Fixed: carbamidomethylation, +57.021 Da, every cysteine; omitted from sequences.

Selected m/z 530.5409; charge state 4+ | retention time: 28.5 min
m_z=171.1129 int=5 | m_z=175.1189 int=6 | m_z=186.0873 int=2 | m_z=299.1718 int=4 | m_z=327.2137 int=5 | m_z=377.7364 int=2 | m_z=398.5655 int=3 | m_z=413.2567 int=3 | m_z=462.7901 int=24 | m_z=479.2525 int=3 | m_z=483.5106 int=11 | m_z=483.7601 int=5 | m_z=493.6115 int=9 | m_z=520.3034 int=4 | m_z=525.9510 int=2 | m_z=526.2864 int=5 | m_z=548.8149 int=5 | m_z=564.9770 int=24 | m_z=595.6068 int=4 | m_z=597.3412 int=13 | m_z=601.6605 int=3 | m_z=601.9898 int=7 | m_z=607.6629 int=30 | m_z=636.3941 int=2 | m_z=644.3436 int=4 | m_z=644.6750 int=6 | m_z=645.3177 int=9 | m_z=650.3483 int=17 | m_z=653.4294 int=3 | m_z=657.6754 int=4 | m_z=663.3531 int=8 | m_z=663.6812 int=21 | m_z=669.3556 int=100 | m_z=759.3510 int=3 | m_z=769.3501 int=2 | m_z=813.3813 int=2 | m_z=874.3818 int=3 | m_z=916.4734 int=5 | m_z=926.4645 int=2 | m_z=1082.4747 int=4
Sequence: IGQQVDREPGDVATPPRKR
Certainty: 99%
Modified residues: none
Monoisotopic mass: 2118.1294 Da
Error: +2.4 ppm
Protein's organism: Homo sapiens
Measured neutral mass: 2118.134 Da
Annotation: y1 175.1189; y5²⁺ 327.2137; y6²⁺ 377.7364; y7²⁺ 413.2567; y8²⁺ 462.7901; y9²⁺ 520.3034; y10²⁺ 548.8149; y11²⁺ 597.3412; y11³⁺ 398.5655; y13³⁺ 493.6115; y15³⁺ 564.9770; y16³⁺ 607.6629; y17³⁺ 650.3483; y18³⁺ 669.3556; b2 171.1129; b3 299.1718; b8 926.4645; y5-NH3 636.3941; parent-NH3⁴⁺ 526.2864; GQ internal 186.0873

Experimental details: The sample is from Homo sapiens. Peptides were generated by digestion with trypsin. Acquired with HCD fragmentation.